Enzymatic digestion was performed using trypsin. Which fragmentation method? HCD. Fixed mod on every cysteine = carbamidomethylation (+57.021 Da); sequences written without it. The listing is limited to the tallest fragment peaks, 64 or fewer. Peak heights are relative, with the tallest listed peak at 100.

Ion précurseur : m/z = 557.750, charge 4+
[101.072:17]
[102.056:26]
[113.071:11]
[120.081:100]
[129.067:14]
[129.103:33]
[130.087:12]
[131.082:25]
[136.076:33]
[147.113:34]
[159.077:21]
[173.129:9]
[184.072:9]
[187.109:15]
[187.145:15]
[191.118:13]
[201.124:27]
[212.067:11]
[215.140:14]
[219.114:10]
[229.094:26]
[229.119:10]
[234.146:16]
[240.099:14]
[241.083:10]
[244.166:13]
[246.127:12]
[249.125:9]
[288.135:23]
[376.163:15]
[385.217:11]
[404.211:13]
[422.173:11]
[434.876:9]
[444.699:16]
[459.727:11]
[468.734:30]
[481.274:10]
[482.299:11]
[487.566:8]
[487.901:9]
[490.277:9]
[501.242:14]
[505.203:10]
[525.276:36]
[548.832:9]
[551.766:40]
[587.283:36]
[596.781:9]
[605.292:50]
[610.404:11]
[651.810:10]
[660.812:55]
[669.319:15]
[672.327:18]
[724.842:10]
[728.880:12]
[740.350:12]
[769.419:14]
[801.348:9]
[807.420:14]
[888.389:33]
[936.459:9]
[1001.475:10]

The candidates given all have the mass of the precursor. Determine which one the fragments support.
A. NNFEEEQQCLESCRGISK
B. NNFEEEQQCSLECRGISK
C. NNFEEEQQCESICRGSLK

Chosen: A (NNFEEEQQCLESCRGISK).

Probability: 0.99
Assigned peaks: 101.072 = Imm-Q; 102.056 = Imm-E; 120.081 = Imm-F; 129.103 = y1-H2O; 130.087 = y1-NH3; 147.113 = y1; 173.129 = IS-CO internal; 201.124 = IS internal; 212.067 = b2-NH3; 229.094 = b2; 234.146 = y2; 376.163 = b3; 404.211 = y7²⁺; 459.727 = y8-H2O²⁺; 468.734 = y8²⁺; 505.203 = b4; 525.276 = y9²⁺; 596.781 = y10-NH3²⁺; 605.292 = y10²⁺; 660.812 = y11-NH3²⁺; 669.319 = y11²⁺; 724.842 = y12-NH3²⁺; 807.420 = y7; 936.459 = y8